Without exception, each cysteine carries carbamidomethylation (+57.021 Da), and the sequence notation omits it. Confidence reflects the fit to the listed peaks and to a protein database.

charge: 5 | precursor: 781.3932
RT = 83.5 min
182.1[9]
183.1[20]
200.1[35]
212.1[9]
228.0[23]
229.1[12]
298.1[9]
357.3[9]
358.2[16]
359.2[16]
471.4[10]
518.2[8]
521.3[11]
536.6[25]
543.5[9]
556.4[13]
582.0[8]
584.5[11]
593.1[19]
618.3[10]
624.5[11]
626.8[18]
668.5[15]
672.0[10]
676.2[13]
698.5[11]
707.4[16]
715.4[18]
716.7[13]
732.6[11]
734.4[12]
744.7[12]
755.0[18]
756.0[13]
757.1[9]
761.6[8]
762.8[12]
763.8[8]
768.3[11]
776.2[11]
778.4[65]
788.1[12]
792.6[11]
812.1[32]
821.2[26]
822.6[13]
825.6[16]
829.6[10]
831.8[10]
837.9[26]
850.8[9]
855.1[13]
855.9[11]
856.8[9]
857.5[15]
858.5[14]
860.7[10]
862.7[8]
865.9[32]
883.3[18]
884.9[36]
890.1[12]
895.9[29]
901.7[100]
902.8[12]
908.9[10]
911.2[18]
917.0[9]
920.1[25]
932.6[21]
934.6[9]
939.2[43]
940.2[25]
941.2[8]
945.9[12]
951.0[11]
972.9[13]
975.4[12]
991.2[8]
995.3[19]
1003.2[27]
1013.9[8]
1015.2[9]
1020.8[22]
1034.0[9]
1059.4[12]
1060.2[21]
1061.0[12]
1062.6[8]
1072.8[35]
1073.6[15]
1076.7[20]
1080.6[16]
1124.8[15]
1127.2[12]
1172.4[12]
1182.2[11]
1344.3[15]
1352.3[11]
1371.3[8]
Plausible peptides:
- QVFLATWKDIPNENELQFQIKECHLNADTVSSK, 90%
PTMs: only the fixed ones | Precursor error: -0.3 ppm | Explained intensity: 14% | Bonds covered: 8 of 32 | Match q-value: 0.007 | Protein's organism: Homo sapiens | Measured neutral mass: 3901.930 Da
Interpreted peaks: 939.2 y16^2, 200.1 a2, 865.9 y15^2, 1003.2 y17^2, 821.2 y8, 228.0 b2, 707.4 y7, 521.3 y5, 618.3 y6-H2O, 934.6 y9

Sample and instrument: In terms of species, the sample is from Homo sapiens. Sample conditions: strain: Huh7; material: cell lysate; treatment: immunoprecipitation with anti-PC4 antibody; extract: anti-PC4 immunoprecipitate. Protein cleavage by trypsin. Spectra were acquired by HCD fragmentation; the instrument was Orbitrap Fusion. Expect fragment mass errors of up to 0.5 m/z.